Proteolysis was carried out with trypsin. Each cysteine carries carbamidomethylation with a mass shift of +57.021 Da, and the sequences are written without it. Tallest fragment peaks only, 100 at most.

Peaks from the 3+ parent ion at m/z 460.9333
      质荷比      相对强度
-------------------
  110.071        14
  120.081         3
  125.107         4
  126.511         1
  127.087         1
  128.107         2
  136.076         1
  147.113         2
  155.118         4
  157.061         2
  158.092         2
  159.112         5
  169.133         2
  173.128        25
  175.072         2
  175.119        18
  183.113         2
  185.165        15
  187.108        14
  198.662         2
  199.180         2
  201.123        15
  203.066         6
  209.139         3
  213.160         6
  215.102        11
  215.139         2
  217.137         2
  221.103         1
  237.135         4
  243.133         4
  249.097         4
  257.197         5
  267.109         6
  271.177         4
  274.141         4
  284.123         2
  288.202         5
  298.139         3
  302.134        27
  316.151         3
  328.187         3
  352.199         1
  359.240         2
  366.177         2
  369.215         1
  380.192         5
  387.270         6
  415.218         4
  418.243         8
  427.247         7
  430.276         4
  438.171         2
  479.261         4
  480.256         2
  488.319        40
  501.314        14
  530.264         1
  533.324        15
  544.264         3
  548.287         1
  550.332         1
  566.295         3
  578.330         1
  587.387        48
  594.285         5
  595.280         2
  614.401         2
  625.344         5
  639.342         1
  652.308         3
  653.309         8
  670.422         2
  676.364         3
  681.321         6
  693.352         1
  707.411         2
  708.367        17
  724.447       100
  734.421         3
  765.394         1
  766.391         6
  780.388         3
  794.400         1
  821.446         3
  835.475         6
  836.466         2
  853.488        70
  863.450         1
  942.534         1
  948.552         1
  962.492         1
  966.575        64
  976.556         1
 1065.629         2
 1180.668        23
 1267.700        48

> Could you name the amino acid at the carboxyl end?
Arginine, R.

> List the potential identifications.
LSDVIEHVTVLR (confident, 99%)

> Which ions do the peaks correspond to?
724.447 y6, 853.488 y7, 966.575 y8, 1267.700 y11, 587.387 y5, 488.319 y4, 302.134 internal SDV, 173.128 a2, 1180.668 y10, 175.119 y1, 185.165 internal VI-CO, 533.324 y9²⁺, 201.123 b2, 187.108 internal DV-CO, 110.071 imm. H, 215.102 internal DV, 418.243 y7-H2O²⁺, 427.247 y7²⁺, 835.475 y7-H2O, 203.066 internal SD, 387.270 y3, 213.160 internal VI, 267.109 internal EH, 625.344 y11-H2O²⁺, 380.192 internal IEH, 288.202 y2, 415.218 b4, 237.135 internal HV, 243.133 internal IE, 271.177 y2-NH3, 249.097 internal EH-H2O, 479.261 internal VIEH, 316.151 b3, 328.187 internal DVI, 298.139 b3-H2O, 209.139 internal HV-CO, 284.123 internal SDV-H2O, 215.139 internal IE-CO, 183.113 b2-H2O, 158.092 y1-NH3, 175.072 internal SD-CO, 366.177 internal EHV, 836.466 y7-NH3, 794.400 b7